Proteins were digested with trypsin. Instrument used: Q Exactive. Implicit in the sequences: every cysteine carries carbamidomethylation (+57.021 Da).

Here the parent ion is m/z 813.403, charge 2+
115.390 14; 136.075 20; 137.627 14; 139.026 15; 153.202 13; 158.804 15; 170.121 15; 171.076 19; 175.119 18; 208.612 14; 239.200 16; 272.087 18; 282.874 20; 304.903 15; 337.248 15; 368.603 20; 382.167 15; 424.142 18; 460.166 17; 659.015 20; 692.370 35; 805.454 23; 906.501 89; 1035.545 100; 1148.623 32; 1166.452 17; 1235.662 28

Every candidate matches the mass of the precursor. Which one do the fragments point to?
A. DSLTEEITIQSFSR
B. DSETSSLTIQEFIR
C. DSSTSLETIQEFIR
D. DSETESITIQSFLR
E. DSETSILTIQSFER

Candidate C: DSSTSLETIQEFIR.

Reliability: confident
Matched peaks: [(175.119, "y1"), (272.087, "b3-H2O"), (460.166, "b5-H2O"), (692.370, "y5"), (805.454, "y6"), (906.501, "y7"), (1035.545, "y8"), (1148.623, "y9"), (1235.662, "y10")]